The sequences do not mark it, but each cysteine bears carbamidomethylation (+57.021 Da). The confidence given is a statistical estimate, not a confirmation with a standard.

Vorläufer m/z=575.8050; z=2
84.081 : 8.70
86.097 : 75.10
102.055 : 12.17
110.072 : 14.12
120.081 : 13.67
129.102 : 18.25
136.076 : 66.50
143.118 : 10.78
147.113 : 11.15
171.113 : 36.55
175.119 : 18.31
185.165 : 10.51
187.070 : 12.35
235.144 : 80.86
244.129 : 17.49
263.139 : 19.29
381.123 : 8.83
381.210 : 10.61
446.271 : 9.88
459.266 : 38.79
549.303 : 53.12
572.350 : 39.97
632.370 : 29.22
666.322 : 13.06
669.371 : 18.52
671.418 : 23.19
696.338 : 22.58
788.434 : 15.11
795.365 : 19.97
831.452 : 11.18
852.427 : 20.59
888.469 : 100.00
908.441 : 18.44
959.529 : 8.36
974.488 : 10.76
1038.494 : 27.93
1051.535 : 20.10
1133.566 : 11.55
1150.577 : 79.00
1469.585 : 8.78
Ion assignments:
86.097: imm. L/I
136.076: imm. Y
143.118: internal IG-CO
171.113: internal IG
175.119: y1
235.144: a2
263.139: b2
381.123: internal YGC
459.266: y4
572.350: y5
671.418: y6
831.452: y7
888.469: y8
1051.535: y9
Assignment: VYGCVIGVQR
Conf.: 0.99
Molecular formula: C50H83N15O14S; Error: -0.9 ppm; Intensity explained: 53%; Bond coverage: 7 of 9; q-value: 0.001; Taxon: Arabidopsis thaliana; Order not shown by the fragments: G7-Q9

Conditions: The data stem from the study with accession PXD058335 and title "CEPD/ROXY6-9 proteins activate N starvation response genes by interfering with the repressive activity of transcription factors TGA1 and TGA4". Sample origin: Arabidopsis thaliana. The sample: strain: Col-0; material: root; treatment: biotin 150 µM, 1 h; extract: streptavidin pull-down of biotinylated proteins. The proteins were cleaved with trypsin. The peptides were measured on Q Exactive HF. Note that fragments of known charge are reported as if singly charged.